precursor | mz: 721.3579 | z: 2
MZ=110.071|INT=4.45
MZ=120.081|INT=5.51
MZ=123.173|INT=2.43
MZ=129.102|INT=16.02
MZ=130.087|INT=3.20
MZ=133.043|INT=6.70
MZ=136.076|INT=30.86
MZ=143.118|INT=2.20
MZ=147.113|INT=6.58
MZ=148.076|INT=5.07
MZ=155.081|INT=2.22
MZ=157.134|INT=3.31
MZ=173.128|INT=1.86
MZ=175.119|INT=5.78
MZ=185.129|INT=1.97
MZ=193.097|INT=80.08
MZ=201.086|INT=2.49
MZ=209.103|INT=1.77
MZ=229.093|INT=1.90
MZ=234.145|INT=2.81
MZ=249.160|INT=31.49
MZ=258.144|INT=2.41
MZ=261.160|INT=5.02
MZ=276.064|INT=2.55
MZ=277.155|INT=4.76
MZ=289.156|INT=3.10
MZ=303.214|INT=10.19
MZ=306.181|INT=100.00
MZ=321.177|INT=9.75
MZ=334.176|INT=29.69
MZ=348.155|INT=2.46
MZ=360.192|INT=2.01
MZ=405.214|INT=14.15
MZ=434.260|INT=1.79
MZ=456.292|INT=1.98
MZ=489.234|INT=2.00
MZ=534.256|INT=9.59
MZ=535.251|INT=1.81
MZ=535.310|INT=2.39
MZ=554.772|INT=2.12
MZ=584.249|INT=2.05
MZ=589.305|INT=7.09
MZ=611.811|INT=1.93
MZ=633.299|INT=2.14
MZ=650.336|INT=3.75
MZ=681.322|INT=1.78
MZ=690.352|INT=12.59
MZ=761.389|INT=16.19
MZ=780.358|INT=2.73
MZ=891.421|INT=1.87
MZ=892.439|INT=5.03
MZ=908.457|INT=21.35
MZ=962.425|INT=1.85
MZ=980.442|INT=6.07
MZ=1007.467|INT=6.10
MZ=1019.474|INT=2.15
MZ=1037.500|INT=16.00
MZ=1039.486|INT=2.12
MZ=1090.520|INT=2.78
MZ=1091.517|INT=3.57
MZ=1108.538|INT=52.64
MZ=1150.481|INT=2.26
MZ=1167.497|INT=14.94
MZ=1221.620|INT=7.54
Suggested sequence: [Carbamidomethyl]-YLAEFATGNDRK
How sure: favoured, 80%
Other candidates: none of these - outside chance, 20%
Ions assigned:
| m/z | ion |
|---|---|
| 147.113 | y1 |
| 303.214 | y2 |
| 589.305 | y5 |
| 690.352 | y6 |
| 761.389 | y7 |
| 908.457 | y8 |
| 1037.500 | y9 |
| 1108.538 | y10 |
| 554.772 | y10^2 |
| 1221.620 | y11 |
| 334.176 | b2 |
| 405.214 | b3 |
| 534.256 | b4 |
| 681.322 | b5 |
| 129.102 | y1-H2O |
| 130.087 | y1-NH3 |
| 1090.520 | y10-H2O |
| 1091.517 | y10-NH3 |
| 193.097 | a1 |
| 306.181 | a2 |
| 157.134 | LA-CO internal |
| 185.129 | LA internal |
| 201.086 | AE internal |
| 348.155 | AEF internal |
| 120.081 | imm. F |
| 136.076 | imm. Y |

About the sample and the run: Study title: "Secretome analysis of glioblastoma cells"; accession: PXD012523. The sample originates from Homo sapiens. Sample details: strain: LN308 glioblastoma cell line; material: conditioned medium (secretome); medium: serum-free DMEM; extract: ethanol-precipitated proteins, tryptic digest. Digestion was done with trypsin. How were the spectra acquired? On Q Exactive, using HCD.